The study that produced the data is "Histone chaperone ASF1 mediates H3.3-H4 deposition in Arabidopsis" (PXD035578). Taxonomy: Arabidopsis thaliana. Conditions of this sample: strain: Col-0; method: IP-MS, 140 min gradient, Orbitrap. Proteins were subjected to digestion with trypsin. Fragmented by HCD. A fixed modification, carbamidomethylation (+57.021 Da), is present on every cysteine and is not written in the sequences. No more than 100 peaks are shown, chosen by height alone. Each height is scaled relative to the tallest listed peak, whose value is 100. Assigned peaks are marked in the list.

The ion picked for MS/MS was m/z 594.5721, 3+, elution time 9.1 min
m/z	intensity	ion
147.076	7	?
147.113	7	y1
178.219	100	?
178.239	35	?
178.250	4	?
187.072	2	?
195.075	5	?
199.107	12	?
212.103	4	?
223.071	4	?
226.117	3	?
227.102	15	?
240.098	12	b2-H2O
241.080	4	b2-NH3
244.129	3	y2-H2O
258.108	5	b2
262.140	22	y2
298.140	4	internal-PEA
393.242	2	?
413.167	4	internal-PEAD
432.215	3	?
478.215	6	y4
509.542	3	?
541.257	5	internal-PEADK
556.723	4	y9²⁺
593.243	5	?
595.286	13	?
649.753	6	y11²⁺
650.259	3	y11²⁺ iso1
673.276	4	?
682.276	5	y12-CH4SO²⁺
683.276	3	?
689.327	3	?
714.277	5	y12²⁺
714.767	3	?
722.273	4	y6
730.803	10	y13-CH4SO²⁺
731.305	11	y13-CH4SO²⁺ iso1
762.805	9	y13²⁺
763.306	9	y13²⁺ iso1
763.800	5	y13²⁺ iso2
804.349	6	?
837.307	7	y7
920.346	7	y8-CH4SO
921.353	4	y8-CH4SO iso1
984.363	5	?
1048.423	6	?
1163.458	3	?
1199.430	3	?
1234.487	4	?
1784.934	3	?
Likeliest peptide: EQPEADKM[+15.9949]DEDTDDK [99%]
Modified residues: oxidation on M8
Formula: C69H108N18O35S
Theoretical neutral mass: 1780.6945 Da
Share of listed intensity explained: 38%
Residues the ladder does not order: E1-Q2, A5-D6, K7-M8, E10-D11, T12-D13